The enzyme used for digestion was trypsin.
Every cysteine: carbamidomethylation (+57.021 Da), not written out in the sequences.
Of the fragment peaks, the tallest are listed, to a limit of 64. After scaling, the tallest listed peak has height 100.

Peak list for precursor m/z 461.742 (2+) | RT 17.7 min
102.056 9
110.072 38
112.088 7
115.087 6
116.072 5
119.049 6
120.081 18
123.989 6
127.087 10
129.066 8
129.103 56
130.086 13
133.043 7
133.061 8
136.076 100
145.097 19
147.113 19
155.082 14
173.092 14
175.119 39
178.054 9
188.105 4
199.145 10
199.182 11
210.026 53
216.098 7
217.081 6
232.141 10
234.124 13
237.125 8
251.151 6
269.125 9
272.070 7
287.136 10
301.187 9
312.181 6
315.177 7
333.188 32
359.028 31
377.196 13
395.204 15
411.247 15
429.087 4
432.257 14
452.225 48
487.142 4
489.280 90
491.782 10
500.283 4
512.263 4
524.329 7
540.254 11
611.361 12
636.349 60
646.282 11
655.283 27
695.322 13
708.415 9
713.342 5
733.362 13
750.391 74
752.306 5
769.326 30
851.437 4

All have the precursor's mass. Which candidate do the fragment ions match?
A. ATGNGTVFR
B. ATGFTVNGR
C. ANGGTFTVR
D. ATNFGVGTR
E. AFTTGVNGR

Chosen: D (ATNFGVGTR). Matched fragment ions of the b and y series: 4 for A, 5 for B, 3 for C, 9 for D and 3 for E.

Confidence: confident, 99%
Matched peaks: 112.09: Imm-R-NH3 | 120.08: Imm-F | 145.10: a2 | 155.08: b2-H2O | 173.09: b2 | 175.12: y1 | 269.13: b3-H2O | 287.14: b3 | 315.18: y3-H2O | 333.19: y3 | 432.26: y4 | 489.28: y5 | 636.35: y6 | 733.36: y7-NH3 | 750.39: y7 | 851.44: y8